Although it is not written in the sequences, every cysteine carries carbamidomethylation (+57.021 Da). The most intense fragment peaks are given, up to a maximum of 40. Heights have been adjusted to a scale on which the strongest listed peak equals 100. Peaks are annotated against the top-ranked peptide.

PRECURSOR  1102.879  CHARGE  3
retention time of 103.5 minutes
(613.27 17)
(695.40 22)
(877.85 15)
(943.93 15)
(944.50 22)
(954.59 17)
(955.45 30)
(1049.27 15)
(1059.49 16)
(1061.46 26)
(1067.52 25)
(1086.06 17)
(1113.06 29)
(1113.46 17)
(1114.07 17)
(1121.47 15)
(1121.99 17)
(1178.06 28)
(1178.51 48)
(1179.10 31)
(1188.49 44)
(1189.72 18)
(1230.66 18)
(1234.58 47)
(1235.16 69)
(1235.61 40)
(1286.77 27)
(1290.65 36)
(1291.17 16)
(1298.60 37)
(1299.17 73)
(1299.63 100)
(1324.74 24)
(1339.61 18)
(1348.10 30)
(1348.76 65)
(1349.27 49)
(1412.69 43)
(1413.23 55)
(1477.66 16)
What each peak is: y10 1059.49 | y13 +VGA 1286.77 | y17 2+ 877.85 | y18 2+ +M 943.93 | y21 2+ +QQV 1121.47 | y22 2+ +L 1178.06 | y23 2+ +L 1234.58 | y24 2+ +Q 1298.60 | y25 2+ +V 1348.10 | b5 613.27 | y11-NH3 1113.46 | b6-NH3 695.40 | b16-H2O 2+ 944.50
Candidates, best first: {"LNEQQVQLLQQVMSEHDVGAGQNVVTQGEK": 0.90}
Modifications: none
Matched intensity: 24%
Cleavages seen: 9 of 29
Source protein: cGMP-dependent protein kinase (AB1Y20_003883, A0AB34J666)
Protein positions: 338-367
Protein's organism: Prymnesium parvum

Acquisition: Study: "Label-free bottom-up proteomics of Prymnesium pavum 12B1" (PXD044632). The biological material was derived from Prymnesium parvum. Recorded for this sample: strain: 12B1; material: lyophilized cell pellet; extract: tryptic peptides (urea/SDS lysate). The digestion used trypsin. Tandem mass spectra were obtained on Orbitrap Fusion by means of CID fragmentation. The fragment scans are low resolution (about ±0.5 m/z).